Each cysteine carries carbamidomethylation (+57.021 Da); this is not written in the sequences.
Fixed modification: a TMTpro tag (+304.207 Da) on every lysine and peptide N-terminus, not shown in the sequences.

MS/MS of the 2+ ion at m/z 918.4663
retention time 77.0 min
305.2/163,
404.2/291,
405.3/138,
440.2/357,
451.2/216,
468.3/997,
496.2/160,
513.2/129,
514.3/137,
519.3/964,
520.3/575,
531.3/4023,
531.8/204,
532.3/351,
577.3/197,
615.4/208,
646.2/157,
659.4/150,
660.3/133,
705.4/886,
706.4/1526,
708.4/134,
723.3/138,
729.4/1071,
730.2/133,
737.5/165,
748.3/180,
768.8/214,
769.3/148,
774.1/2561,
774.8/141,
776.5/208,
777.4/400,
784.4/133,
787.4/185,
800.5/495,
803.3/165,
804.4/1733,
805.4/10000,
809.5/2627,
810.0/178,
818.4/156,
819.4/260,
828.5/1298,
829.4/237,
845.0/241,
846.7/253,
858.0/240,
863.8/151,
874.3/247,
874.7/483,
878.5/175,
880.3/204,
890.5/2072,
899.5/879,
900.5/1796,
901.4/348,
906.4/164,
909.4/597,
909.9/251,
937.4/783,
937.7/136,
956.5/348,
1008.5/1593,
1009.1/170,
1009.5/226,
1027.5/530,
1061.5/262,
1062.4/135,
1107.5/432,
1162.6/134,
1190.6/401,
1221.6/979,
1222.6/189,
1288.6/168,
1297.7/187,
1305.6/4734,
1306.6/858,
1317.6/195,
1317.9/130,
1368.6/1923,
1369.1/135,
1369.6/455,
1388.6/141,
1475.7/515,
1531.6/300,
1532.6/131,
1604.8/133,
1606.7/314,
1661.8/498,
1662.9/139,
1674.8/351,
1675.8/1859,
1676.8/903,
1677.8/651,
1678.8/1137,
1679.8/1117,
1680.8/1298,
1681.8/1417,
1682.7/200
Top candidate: YFNVAGAYDGLGER
Reliability: 0.99
Also possible: none
Mods: only the fixed ones | Chemical formula: C77[13C]7H123N19[15N]2O25 | Precursor error: +0.3 ppm | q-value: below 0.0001 | Protein: UDP-glucose 4-epimerase (KY5_0697c, A0A291Q2J6) | Protein positions: 166-179 | Observed mass: 1834.918 Da | Order taken from the database: G10-L11, G12-E13
Annotated peaks:
y5 531.3
y7 809.5
y8 880.3
y9 937.4
y10 1008.5
y11 1107.5
y12 1221.6
y13 1368.6
b1 468.3
b2 615.4
b3 729.4
b4 828.5
b5 899.5
b6 956.5
b7 1027.5
b8 1190.6
b9 1305.6
b11 1475.7
b13 1661.8
a1 440.2
a4 800.5
parent-H2O++ 909.4
b4 13C 829.4
y12 13C 1222.6
b9 13C 1306.6
b13 13C 1662.9

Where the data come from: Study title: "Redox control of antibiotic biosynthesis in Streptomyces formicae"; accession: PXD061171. The sample was taken from Streptomyces formicae. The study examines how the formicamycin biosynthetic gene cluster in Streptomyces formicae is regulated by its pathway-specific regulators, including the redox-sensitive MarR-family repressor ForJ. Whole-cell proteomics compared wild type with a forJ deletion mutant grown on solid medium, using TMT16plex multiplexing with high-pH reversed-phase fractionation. Sample details: material: whole-cell biomass; medium: SFM agar; time: 5 days growth. Proteins were digested with trypsin. MS2 spectra: CID, acquired on Orbitrap Eclipse. Low-resolution MS/MS; allow 0.5 m/z on fragment masses.